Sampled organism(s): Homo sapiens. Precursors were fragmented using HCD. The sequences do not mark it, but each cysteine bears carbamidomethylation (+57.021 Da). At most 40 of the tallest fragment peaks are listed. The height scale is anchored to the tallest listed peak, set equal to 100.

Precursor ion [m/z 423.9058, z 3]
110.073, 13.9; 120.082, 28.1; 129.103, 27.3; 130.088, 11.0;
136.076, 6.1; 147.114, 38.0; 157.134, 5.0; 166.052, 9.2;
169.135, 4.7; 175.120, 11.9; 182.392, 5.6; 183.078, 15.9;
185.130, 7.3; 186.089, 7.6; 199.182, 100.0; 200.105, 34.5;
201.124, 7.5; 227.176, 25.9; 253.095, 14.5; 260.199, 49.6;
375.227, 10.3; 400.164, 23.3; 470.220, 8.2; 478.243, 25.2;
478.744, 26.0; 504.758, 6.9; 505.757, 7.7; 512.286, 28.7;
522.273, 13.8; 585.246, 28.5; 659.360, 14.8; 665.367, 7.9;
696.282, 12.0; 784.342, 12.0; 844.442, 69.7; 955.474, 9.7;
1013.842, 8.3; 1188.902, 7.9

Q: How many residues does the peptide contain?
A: 11 residues.

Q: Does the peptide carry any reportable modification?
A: No, none.

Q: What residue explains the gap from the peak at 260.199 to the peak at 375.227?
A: Measured gap 115.028 versus residue mass 115.027: a match to aspartate (D).

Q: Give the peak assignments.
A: y1 at 147.114; y2 at 260.199; y3 at 375.227; y4 at 512.286; y5 at 659.360; y7 at 844.442; y9++ at 522.273; b2 at 227.176; b9++ at 505.757; y1-H2O at 129.103; y1-NH3 at 130.088; y8-NH3 at 955.474; y8-NH3++ at 478.243; a2 at 199.182; internal-LA-CO at 157.134; internal-LA at 185.130; internal-QG at 186.089; internal-AQ at 200.105; internal-HD at 253.095; internal-FHD at 400.164; internal-GQFH at 470.220; Imm-H at 110.073; Imm-F at 120.082; y8-NH3++ 13C at 478.744

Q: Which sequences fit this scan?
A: LLAQGQFHDLK (99%)

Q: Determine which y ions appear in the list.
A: y1, y2, y3, y4, y5, y7 and y9.

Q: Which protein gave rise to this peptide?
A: Cell growth regulator with RING finger domain protein 1 (CGRRF1, Q99675), residues 216 to 226.

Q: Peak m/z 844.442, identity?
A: That peak, m/z 844.442, is y7: the last 7 residues (GQFHDLK), charge 1+.